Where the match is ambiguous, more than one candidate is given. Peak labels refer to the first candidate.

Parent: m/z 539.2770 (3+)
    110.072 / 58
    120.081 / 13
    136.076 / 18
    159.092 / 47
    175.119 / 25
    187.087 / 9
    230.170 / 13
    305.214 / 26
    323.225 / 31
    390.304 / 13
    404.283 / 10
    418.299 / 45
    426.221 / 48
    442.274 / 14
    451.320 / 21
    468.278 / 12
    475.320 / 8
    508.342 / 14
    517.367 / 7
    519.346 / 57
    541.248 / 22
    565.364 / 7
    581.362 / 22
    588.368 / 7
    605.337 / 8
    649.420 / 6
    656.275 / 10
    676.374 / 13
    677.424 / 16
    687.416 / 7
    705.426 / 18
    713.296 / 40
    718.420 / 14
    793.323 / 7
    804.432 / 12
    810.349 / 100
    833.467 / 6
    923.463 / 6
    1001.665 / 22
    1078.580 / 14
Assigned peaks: 175.12 (y1+) | 426.22 (y3+) | 541.25 (y4+) | 656.28 (y5+) | 713.30 (y6+) | 810.35 (y7+) | 418.30 (b1+) | 519.35 (b2+) | 705.43 (b3+) | 793.32 (y7-NH3+) | 687.42 (b3-H2O+) | 390.30 (a1+) | 110.07 (imm H) | 159.09 (imm W) | 305.21 (intact tag)
Candidates, best first:
* [TMTpro]-LTWTPGDDHNR	0.99
Modified residues: a TMTpro tag on the N-terminus
Formula: C64[13C]7H107N19[15N]2O22
Theoretical neutral mass: 1614.8075 Da
Intensity explained: 62%
Bonds covered: 9 of 10
From protein: Neural cell adhesion molecule L1 (L1CAM, A0A9F5IYR7)
Position in protein: 633-643

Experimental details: The sample is from Python bivittatus. The enzyme used for digestion was trypsin. Measured on Q Exactive HF-X. The software merged each recognised isotope cluster into one peak at charge 1.